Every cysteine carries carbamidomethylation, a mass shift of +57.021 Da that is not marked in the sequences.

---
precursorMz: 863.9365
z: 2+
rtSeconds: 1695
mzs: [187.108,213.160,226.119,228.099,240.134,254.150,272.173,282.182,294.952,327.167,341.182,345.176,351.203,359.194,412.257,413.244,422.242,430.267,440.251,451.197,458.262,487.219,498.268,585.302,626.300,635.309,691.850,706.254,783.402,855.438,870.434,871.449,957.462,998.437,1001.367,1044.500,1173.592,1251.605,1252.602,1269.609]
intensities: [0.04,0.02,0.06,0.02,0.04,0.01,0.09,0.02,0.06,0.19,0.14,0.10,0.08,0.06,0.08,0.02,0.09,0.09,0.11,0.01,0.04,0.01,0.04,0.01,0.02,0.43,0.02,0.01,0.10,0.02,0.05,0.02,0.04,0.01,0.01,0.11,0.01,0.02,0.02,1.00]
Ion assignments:
272.17: y2 +PR
498.27: y4 +PE
585.30: y5 +S
783.40: y7 +PT
870.43: y8 +S
957.46: y9 +S
1044.50: y10 +S
1269.61: y12 +PQ
635.31: y12 2+
691.85: y13 2+ +I
187.11: b2 +VS
345.18: b4 +AS
458.26: b5 +I
1251.61: y12-H2O
626.30: y12-H2O 2+
240.13: b3-H2O
327.17: b4-H2O
440.25: b5-H2O
430.27: a5
226.12: internal-PQ
359.19: internal-SASI
487.22: internal-PQSSS
1252.60: y12-H2O isotope
Rank 1: VSASIPQSSSPTSPEPR (firm)
Calculated monoisotopic mass: 1725.8533 Da; Precursor mass error: +3.0 ppm; Protein match: Zinc finger protein Pegasus (IKZF5, Q9H5V7); Residues: 300-316; Species: Homo sapiens

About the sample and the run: organism=Homo sapiens. Precursors were fragmented using HCD.